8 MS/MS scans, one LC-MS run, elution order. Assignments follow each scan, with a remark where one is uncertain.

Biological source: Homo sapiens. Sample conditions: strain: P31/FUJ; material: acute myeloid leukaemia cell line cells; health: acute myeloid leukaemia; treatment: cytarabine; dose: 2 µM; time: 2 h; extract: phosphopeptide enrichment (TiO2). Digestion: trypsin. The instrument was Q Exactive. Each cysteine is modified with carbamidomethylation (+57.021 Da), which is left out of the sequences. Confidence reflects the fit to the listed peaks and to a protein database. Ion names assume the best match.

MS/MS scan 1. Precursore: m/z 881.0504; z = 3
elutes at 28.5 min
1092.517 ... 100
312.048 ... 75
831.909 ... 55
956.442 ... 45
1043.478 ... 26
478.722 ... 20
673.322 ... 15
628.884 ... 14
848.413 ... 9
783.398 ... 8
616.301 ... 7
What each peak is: 616.301: y5, 673.322: y6 +G, 956.442: y9 +PGE, 478.722: y9^2+, 1043.478: y10 +S, 1092.517: y22-H3PO4^2+
ID: TEEPLGS[+79.9663]PHPSGTVESPGEGPQDTR
Confidence: very weak, 35%
Competing matches: TEEPLGSPHPSGT[+79.9663]VESPGEGPQDTR - very weak, 10%; TEEPLGSPHPS[+79.9663]GTVESPGEGPQDTR - very weak, 5%
The doubt is over which residue is modified.
Neutral mass: 2640.129 Da

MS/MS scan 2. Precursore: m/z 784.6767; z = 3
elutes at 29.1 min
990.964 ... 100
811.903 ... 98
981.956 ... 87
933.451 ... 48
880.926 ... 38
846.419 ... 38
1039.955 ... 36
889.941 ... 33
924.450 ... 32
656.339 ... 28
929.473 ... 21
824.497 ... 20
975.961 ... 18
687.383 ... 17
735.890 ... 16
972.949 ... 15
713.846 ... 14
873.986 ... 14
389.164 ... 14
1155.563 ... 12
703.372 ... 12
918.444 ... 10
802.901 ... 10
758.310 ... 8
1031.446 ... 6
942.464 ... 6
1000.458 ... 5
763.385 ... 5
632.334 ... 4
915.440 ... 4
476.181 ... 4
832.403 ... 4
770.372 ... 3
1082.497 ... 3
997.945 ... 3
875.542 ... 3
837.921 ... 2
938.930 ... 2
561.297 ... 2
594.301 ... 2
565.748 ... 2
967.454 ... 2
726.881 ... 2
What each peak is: 561.297: y5, 632.334: y6 +A, 703.372: y7 +A, 832.403: y8 +E, 929.473: y9 +P, 1155.563: y11 +PE, 656.339: y12^2+ +R, 713.846: y13^2+ +D, 763.385: y14^2+ +V, 811.903: y15^2+ +P, 938.930: y17^2+ +SS[+79.9663], 1039.955: y19^2+ +DS, 476.181: b4, 802.901: y15-H2O^2+, 846.419: y16-H3PO4^2+, 889.941: y17-H3PO4^2+, 933.451: y18-H3PO4^2+, 990.964: y19-H3PO4^2+, 1031.446: y19-NH3^2+
ID: SWDSSS[+79.9663]PVDRPEPEAASPTTR
Confidence: very strong, 98%
Modifications: phosphorylation on S6
Formula: C95H147N28O40P
Theoretical neutral mass: 2351.0067 Da
Cleavages seen: 12 of 20
From protein: Zinc finger C3HC-type protein 1 (ZC3HC1, Q86WB0)
Protein positions: 354-374
Neutral mass: 2351.008 Da

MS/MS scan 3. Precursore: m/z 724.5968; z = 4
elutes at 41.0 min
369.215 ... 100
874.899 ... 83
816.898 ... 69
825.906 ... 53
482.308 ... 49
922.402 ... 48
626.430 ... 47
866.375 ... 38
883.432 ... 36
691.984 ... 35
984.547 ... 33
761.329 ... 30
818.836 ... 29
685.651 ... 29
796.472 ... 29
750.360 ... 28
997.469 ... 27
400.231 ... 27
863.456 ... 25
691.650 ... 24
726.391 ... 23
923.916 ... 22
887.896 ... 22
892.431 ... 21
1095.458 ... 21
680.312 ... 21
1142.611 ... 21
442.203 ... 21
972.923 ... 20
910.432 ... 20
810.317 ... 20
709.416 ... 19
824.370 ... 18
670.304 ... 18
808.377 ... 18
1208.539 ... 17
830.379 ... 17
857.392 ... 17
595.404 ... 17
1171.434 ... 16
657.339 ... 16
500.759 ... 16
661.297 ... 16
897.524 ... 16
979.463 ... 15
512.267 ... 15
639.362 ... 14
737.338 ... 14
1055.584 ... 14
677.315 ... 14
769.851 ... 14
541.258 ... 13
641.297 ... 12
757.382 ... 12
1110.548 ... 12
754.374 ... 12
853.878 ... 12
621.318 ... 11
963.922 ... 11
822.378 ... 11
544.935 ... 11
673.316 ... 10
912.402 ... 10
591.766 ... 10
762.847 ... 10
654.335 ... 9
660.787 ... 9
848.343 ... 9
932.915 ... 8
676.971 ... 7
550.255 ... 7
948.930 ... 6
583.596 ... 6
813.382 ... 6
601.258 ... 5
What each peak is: 482.308: y4, 595.404: y5 +I, 796.472: y7 +SN, 897.524: y8 +T, 984.547: y9 +S, 1055.584: y10 +A, 1142.611: y11 +S, 863.456: y18^2+, 818.836: b16-H2O^2+, 912.402: b18-NH3^2+
ID: TVSS[+79.9663]PPTS[+79.9663]PRPGSAATVSASTSNIIPPR
Confidence: very weak, 30%
Competing matches: T[+79.9663]VSSPPTS[+79.9663]PRPGSAATVSASTSNIIPPR - very weak, 5%; TVS[+79.9663]S[+79.9663]PPTSPRPGSAATVSASTSNIIPPR - very weak, 5%; T[+79.9663]VSS[+79.9663]PPTSPRPGSAATVSASTSNIIPPR - very weak, 5%
The doubt is over which residue is modified.
Neutral mass: 2894.358 Da

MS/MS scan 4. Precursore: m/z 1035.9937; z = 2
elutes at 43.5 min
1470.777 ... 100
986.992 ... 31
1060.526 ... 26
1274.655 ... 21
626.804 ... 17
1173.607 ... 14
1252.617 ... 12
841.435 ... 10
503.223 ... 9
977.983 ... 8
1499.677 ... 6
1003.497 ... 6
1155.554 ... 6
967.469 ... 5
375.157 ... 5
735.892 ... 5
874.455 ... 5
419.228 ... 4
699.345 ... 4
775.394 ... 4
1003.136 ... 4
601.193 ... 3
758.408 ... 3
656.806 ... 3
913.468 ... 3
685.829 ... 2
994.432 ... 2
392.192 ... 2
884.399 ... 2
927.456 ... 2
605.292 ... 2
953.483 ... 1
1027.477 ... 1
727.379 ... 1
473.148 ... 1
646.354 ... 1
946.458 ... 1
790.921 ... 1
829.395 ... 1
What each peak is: 419.228: y4, 646.354: y6 +QV, 775.394: y7 +E, 874.455: y8 +V, 1003.497: y9 +E, 1060.526: y10 +G, 1173.607: y11 +L, 1274.655: y12 +T, 1470.777: y14 +PV, 735.892: y14^2+, 473.148: b3 +YQT[+79.9663], 601.193: b4 +Q, 727.379: y14-NH3^2+, 790.921: y15-H2O^2+, 841.435: y16-H3PO4^2+, 503.223: b4-H3PO4, 699.345: b6-H3PO4, 913.468: b8-H3PO4, 994.432: b8-NH3, 986.992: precursor-H3PO4^2+, 1027.477: precursor-NH3^2+
ID: YQT[+79.9663]QPVTLGEVEQVQSGK
Confidence: very strong, 99%
Modifications: phosphorylation on T3
Formula: C86H140N23O34P
Theoretical neutral mass: 2069.9671 Da
Cleavages seen: 10 of 17
From protein: Supervillin (SVIL, O95425)
Protein positions: 850-867
Neutral mass: 2069.973 Da

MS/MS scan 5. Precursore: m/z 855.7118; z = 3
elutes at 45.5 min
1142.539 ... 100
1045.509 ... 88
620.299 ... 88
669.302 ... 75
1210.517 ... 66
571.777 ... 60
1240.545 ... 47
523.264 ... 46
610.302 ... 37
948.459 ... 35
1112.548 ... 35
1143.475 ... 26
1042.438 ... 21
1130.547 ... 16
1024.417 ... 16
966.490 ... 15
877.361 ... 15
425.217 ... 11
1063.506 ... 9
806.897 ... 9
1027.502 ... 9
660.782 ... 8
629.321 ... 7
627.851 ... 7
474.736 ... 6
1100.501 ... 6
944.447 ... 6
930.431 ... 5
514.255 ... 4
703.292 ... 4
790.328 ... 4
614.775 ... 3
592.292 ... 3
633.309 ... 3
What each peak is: 610.302: y5, 1143.475: y10, 1240.545: y11 +P, 669.302: y12^2+ +P, 1042.438: b9, 592.292: y5-H2O, 948.459: y9-H3PO4, 474.736: y9-H3PO4^2+, 1045.509: y10-H3PO4, 523.264: y10-H3PO4^2+, 660.782: y12-NH3^2+, 425.217: b4-H3PO4, 703.292: b6-H2O, 790.328: b7-H2O, 877.361: b8-H2O, 944.447: b9-H3PO4, 1024.417: b9-H2O, 1130.547: b11-H3PO4, 1210.517: b11-H2O
ID: IPMT[+79.9663]PTSSFVSPPPPTAS[+79.9663]PHSNR
Confidence: weak, 45%
Competing matches: IPMTPTS[+79.9663]SFVSPPPPTAS[+79.9663]PHSNR - very weak, 15%; IPMTPT[+79.9663]SSFVSPPPPTAS[+79.9663]PHSNR - very weak, 10%; IPMT[+79.9663]PTSSFVSPPPPT[+79.9663]ASPHSNR - very weak, 5%
The doubt is over which residue is modified.
Neutral mass: 2564.114 Da

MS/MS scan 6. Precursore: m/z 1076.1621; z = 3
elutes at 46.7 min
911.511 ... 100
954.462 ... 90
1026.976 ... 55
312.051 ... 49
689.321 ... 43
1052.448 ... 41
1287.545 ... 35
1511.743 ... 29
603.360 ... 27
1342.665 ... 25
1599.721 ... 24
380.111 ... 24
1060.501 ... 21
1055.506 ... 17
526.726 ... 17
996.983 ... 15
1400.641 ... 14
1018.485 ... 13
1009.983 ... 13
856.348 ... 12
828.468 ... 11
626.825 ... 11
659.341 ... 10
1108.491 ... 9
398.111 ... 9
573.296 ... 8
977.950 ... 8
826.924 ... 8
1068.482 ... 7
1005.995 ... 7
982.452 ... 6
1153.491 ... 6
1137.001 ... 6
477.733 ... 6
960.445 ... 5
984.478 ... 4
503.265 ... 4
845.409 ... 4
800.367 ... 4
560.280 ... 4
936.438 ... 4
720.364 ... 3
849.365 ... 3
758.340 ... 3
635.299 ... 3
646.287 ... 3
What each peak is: 689.321: y7, 1052.448: y10 +PVS[+79.9663], 526.726: y10^2+, 1153.491: y11 +T, 849.365: y16^2+, 603.360: b5, 828.468: b7 +PQ, 758.340: y8-H3PO4, 954.462: y10-H3PO4, 477.733: y10-H3PO4^2+, 1055.506: y11-H3PO4, 800.367: y16-H3PO4^2+, 1060.501: y21-H3PO4^2+, 911.511: b8-H3PO4, 1511.743: b13-H2O, 646.287: internal PSSCLT
ID: FSVIRPQT[+79.9663]PPPQTPSSCLTPVS[+79.9663]PGTSDGR
Confidence: strong, 85%
Modifications: phosphorylation on T8 and phosphorylation on S22
Formula: C132H214N38O50P2S
Theoretical neutral mass: 3225.4567 Da
Cleavages seen: 6 of 28
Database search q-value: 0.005
From protein: Structure-specific endonuclease subunit SLX4 (SLX4, Q8IY92)
Protein positions: 1308-1336
Neutral mass: 3225.464 Da

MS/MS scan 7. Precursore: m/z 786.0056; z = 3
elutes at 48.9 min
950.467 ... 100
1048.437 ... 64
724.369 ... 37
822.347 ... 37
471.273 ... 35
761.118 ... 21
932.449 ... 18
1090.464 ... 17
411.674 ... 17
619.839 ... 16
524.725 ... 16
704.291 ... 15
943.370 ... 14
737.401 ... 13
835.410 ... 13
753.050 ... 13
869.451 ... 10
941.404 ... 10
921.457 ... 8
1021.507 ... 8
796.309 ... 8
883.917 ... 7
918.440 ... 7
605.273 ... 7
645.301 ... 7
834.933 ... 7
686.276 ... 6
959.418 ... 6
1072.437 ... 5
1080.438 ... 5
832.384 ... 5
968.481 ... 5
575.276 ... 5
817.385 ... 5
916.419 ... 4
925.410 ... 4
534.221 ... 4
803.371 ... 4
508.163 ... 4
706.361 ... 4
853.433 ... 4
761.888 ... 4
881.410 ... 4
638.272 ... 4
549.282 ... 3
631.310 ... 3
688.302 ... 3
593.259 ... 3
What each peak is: 471.273: y5, 638.272: y6 +S[+79.9663], 822.347: y8 +PS, 411.674: y8^2+, 1048.437: y10 +PE, 524.725: y10^2+, 508.163: b5, 704.291: b7 +PV, 959.418: b10 +PAS, 1090.464: b11 +M, 724.369: y8-H3PO4, 853.433: y9-H3PO4, 950.467: y10-H3PO4, 1021.507: y11-H3PO4, 916.419: y18-NH3^2+, 686.276: b7-H2O, 941.404: b10-H2O, 1072.437: b11-H2O, 605.273: internal PASMFA
ID: SAM[+15.9949]DSPVPASMFAPEPSS[+79.9663]PGAAR
Confidence: strong, 85%
Competing matches: SAM[+15.9949]DSPVPASMFAPEPS[+79.9663]SPGAAR - very weak, 5%
The doubt is over which residue is modified.
Modifications: oxidation on M3 and phosphorylation on S18
Formula: C96H151N26O37PS2
Theoretical neutral mass: 2354.9912 Da
Cleavages seen: 8 of 22
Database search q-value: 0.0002
From protein: GTP-binding protein 1 (GTPBP1, O00178)
Protein positions: 8-30
Neutral mass: 2354.995 Da

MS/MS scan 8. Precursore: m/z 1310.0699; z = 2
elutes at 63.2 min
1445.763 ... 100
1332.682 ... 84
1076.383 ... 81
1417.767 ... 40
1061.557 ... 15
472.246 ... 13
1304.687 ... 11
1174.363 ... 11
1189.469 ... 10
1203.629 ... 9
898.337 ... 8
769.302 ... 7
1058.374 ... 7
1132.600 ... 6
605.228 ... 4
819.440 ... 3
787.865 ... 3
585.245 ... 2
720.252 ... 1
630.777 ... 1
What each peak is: 1174.363: y10, 819.440: b7, 1061.557: b9 +LE, 1132.600: b10 +A, 1203.629: b11 +A, 1332.682: b12 +E, 1445.763: b13 +L, 605.228: y5-H3PO4, 720.252: y6-H3PO4, 1076.383: y10-H3PO4, 1189.469: y11-H3PO4, 1304.687: a12, 1417.767: a13
ID: RFLSSVELEAAELPGSDDLS[+79.9663]DEC
Confidence: moderate, 75%
Competing matches: RFLSSVELEAAELPGS[+79.9663]DDLSDEC - very weak, 15%
The doubt is over which residue is modified.
From protein: Refilin-B (RFLNB, Q8N5W9)
Protein positions: 192-214
Neutral mass: 2618.125 Da